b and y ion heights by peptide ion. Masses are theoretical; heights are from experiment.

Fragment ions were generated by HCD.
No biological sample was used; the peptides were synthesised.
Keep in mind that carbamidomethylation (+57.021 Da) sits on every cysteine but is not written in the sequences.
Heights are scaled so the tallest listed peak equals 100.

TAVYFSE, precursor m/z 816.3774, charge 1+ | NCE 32
(148.0604, 5.0) y1
(173.0921, 56.0) b2
(235.0925, 28.0) y2
(272.1605, 100.0) b3
(382.1609, 13.0) y3
(435.2238, 16.0) b4
(545.2242, 5.0) y4
(582.2922, 3.0) b5

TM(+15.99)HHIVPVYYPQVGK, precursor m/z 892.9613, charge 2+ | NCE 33
(147.1128, 8.0) y1
(204.1343, 22.0) y2
(303.2027, 27.0) y3
(386.1493, 18.0) b3
(416.7104, 4.0) b7++
(466.2446, 3.0) b8++
(523.2082, 36.0) b4
(528.3140, 100.0) y5
(547.7762, 17.0) b9++
(629.3079, 8.0) b10++
(636.2922, 39.0) b5
(691.3774, 15.0) y6
(700.3903, 3.0) y12++
(735.3607, 63.0) b6
(768.9197, 9.0) y13++
(854.4407, 10.0) y7
(931.4818, 12.0) b8
(1050.5619, 53.0) y9
(1094.5452, 18.0) b9
(1149.6302, 23.0) y10
(1257.6085, 17.0) b10
(1262.7144, 12.0) y11
(1399.7732, 9.0) y12

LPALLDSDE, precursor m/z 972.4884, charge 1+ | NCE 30
(148.0604, 17.0) y1
(211.1441, 36.0) b2
(263.0874, 16.0) y2
(282.1812, 100.0) b3
(350.1194, 8.0) y3
(395.2653, 71.0) b4
(465.1464, 3.0) y4
(508.3493, 17.0) b5
(578.2304, 5.0) y5
(623.3763, 18.0) b6
(691.3145, 6.0) y6
(710.4083, 5.0) b7
(825.4352, 12.0) b8
(859.4044, 18.0) y8

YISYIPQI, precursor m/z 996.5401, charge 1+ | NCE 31
(260.1605, 12.0) y2
(277.1547, 27.0) b2
(357.2133, 100.0) y3
(364.1867, 35.0) b3
(470.2973, 6.0) y4
(527.2500, 11.0) b4

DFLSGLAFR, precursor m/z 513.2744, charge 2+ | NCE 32
(175.1190, 5.0) y1
(263.1026, 47.0) b2
(322.1874, 3.0) y2
(376.1867, 7.0) b3
(393.2245, 9.0) y3
(463.2187, 2.0) b4
(506.3085, 4.0) y4
(563.3300, 34.0) y5
(633.3243, 2.0) b6
(650.3621, 100.0) y6
(763.4461, 55.0) y7

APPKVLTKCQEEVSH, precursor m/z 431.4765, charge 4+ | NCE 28
(156.0768, 29.0) y1
(169.0972, 15.0) b2
(243.1088, 13.0) y2
(342.1772, 6.0) y3
(444.6794, 3.0) y7++
(471.2198, 7.0) y4
(486.5854, 8.0) y12+++
(493.3133, 1.0) b5
(508.7269, 7.0) y8++
(518.9363, 100.0) y13+++
(551.2872, 70.0) y14+++
(559.2507, 17.0) y9++
(600.2624, 5.0) y5
(615.7928, 16.0) y10++
(665.3270, 31.0) y11++
(691.3608, 2.0) b12++
(728.3210, 2.0) y6
(729.3745, 7.0) y12++
(777.9009, 4.0) y13++
(888.3516, 4.0) y7

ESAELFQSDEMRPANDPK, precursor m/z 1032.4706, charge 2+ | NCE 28
(147.1128, 3.1) y1
(244.1656, 100.0) y2
(417.1616, 3.1) b4
(530.2457, 3.1) b5
(641.3253, 4.7) y6
(677.3141, 3.1) b6
(767.8514, 1.6) y13++
(824.3934, 3.1) y14++
(928.4669, 1.6) y8
(1057.5095, 3.1) y9
(1259.5685, 6.2) y11
(1387.6271, 3.1) y12
(1423.6158, 3.1) b12
(1534.6954, 4.7) y13
(1820.7755, 10.9) b16